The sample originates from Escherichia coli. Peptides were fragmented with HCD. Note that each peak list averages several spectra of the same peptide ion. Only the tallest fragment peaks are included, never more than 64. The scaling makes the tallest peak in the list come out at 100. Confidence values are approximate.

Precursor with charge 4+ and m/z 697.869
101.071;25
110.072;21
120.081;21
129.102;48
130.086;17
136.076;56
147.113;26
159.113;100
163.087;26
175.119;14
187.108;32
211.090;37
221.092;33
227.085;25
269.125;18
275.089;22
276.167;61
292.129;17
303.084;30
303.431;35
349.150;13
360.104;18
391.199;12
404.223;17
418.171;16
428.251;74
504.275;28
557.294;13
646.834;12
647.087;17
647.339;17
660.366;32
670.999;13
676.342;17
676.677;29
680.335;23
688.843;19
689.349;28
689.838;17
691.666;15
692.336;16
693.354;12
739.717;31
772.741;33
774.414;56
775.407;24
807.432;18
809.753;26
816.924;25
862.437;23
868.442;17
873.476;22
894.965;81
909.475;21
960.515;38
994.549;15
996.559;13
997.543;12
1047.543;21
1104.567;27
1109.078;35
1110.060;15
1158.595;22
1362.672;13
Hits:
* LYHGNRVPFVPLYGAGSSVNGVIDTR (highly likely, 90%)
Chemical formula: C126H194N36O36 | Explained intensity: 31%
Peak assignments:
101.071;25 <?>
110.072;21 <immonium H>
120.081;21 <immonium F>
129.102;48 <?>
130.086;17 <?>
136.076;56 <immonium Y>
147.113;26 <?>
159.113;100 <?>
163.087;26 <?>
175.119;14 <y1>
187.108;32 <?>
211.090;37 <?>
221.092;33 <?>
227.085;25 <?>
269.125;18 <?>
275.089;22 <?>
276.167;61 <y2>
292.129;17 <int YGA>
303.084;30 <?>
303.431;35 <?>
349.150;13 <int YGAG>
360.104;18 <?>
391.199;12 <y3>
404.223;17 <?>
418.171;16 <?>
428.251;74 <?>
504.275;28 <y4>
557.294;13 <?>
646.834;12 <?>
647.087;17 <?>
647.339;17 <?>
660.366;32 <y6>
670.999;13 <?>
676.342;17 <?>
676.677;29 <?>
680.335;23 <?>
688.843;19 <?>
689.349;28 <y14-H2O^2+>
689.838;17 <y14-NH3^2+>
691.666;15 <?>
692.336;16 <?>
693.354;12 <?>
739.717;31 <?>
772.741;33 <?>
774.414;56 <y7>
775.407;24 <y7 isotope>
807.432;18 <b14^2+>
809.753;26 <?>
816.924;25 <?>
862.437;23 <?>
868.442;17 <?>
873.476;22 <y8>
894.965;81 <?>
909.475;21 <?>
960.515;38 <y9>
994.549;15 <?>
996.559;13 <?>
997.543;12 <?>
1047.543;21 <y10>
1104.567;27 <y11>
1109.078;35 <?>
1110.060;15 <?>
1158.595;22 <?>
1362.672;13 <?>